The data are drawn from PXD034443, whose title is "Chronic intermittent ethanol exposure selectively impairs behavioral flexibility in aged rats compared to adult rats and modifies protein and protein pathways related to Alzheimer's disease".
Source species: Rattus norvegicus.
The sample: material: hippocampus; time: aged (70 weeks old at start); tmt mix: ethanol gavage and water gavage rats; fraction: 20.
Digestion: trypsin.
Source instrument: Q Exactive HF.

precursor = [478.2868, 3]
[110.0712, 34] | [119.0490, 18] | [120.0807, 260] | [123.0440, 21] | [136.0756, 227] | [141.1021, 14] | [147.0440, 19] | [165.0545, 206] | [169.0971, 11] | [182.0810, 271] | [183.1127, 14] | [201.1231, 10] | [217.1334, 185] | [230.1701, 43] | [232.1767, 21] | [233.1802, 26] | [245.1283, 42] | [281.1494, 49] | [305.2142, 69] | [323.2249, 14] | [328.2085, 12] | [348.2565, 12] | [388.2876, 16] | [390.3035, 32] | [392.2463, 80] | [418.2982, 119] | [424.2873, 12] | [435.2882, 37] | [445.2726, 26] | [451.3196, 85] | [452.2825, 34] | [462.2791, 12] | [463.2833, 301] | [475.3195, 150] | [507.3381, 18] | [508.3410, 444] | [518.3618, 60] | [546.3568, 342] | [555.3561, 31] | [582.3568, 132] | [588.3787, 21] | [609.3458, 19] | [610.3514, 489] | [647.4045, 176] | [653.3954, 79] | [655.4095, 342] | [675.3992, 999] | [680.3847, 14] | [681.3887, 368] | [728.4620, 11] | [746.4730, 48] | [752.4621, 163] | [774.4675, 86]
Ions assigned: y1 +K(+304.21) = 451.3196; y2 +G = 508.3410; y3 +F = 655.4095; y3²⁺ = 328.2085; y4 +P = 752.4621; b1 +(+304.21)-S = 392.2463; b2 +A = 463.2833; b3 +F = 610.3514; b4 +A = 681.3887; b2-H2O = 445.2726; a2 = 435.2882; a3 = 582.3568; a4 = 653.3954; internal AP-CO = 141.1021; internal AP = 169.0971; internal PF-CO = 217.1334; internal PF = 245.1283; immonium F = 120.0807; intact tag = 305.2142
First choice: (+304.21)-SAFAPFGK(+304.21) (0.99)
Modified residues: a TMTpro tag on the N-terminus and a TMTpro tag on K8
Formula: C56[13C]14H107N11[15N]4O16
Error: +1.0 ppm
Explained intensity: 50%
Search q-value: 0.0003
Measured neutral mass: 1431.839 Da
Residues whose order the peaks leave open: none